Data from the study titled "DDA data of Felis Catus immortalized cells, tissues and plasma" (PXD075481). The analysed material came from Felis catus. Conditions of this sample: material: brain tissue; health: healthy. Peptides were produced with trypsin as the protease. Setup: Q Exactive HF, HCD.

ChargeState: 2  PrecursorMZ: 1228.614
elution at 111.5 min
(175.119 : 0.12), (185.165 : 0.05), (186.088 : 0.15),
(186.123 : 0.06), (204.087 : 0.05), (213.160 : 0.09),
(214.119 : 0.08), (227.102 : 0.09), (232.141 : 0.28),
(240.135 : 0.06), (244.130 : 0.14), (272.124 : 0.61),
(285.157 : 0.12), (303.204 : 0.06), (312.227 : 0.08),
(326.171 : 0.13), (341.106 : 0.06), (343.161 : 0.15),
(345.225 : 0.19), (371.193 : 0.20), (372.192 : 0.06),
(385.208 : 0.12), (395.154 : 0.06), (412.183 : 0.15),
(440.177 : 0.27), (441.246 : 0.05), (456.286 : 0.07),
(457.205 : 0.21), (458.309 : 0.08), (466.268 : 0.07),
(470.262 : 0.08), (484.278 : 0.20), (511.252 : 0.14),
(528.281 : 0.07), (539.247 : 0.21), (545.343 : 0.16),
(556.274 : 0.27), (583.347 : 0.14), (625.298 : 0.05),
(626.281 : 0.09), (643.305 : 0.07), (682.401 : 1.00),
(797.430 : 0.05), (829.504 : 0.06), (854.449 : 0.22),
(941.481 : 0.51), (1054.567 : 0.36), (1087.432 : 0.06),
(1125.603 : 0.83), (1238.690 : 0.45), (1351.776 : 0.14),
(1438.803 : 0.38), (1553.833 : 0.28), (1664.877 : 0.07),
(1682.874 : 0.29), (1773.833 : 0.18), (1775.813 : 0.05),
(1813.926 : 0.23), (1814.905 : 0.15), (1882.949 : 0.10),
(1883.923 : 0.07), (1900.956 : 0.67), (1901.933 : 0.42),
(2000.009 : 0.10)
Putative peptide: DGVANVSMEDSLIALSGDHSIIGR
How sure: 99%
Other contenders: n/a
Explained intensity: 77%
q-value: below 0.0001
Measured neutral mass: 2455.213 Da
Order not fixed by the main ion series: D1-V3
Labelled peaks: {"y1": 175.119, "internal AN": 186.088, "internal NV-CO": 186.123, "internal NV": 214.119, "y2": 232.141, "a3": 244.130, "b3": 272.124, "internal VAN": 285.157, "b4": 343.161, "y3": 345.225, "internal ANVS": 372.192, "b5-NH3": 440.177, "b5": 457.205, "y4": 458.309, "a6": 528.281, "b6-NH3": 539.247, "y5": 545.343, "b6": 556.274, "b7-H2O": 625.298, "b7-NH3": 626.281, "b7": 643.305, "y6": 682.401, "y7": 797.430, "y8": 854.449, "y9": 941.481, "y10": 1054.567, "b11-H2O": 1087.432, "y11": 1125.603, "y12": 1238.690, "y13": 1351.776, "y14": 1438.803, "y15": 1553.833, "y16-H2O": 1664.877, "y16": 1682.874, "y17": 1813.926, "y18-H2O": 1882.949, "y18-NH3": 1883.923, "y18": 1900.956, "y19": 2000.009}